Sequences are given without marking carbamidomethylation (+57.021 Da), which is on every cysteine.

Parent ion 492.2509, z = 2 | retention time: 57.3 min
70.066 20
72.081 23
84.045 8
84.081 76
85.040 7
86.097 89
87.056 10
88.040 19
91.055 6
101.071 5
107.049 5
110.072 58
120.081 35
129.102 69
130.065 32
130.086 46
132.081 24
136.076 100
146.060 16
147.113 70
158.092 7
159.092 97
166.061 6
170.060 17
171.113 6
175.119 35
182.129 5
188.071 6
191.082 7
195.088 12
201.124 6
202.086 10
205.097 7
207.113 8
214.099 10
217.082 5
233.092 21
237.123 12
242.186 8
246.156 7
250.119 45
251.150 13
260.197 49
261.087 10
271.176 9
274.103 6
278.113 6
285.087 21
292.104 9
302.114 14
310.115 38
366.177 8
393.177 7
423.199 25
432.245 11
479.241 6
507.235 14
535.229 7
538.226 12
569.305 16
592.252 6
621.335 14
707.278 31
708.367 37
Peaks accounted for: y1 (147.113), y2 (260.197), y4 (432.245), y5 (569.305), b2 (302.114), y1-H2O (129.102), y1-NH3 (130.086), y2-H2O (242.186), internal HGD (310.115), internal DIH (366.177), internal DIHG (423.199), K-NH3 immonium (84.081), L/I immonium (86.097), D immonium (88.040), H immonium (110.072), W immonium (159.092)
Interpretation: WDIHGDLK (almost certain)
Modified residues: none
Formula: C45H66N12O13
Theoretical neutral mass: 982.4872 Da
Share of listed intensity explained: 49%
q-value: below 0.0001
Observed mass: 982.487 Da
Residues the ladder does not order: W1-D2, G5-D6

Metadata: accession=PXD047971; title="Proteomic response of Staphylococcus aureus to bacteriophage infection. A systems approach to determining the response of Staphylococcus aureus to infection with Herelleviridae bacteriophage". The sample derives from Staphylococcus aureus. Recorded for this sample: strain: SA191REV (sequence type 239); material: cells; medium: LB. enzyme=trypsin. Measurements were performed with Q Exactive HF as the instrument.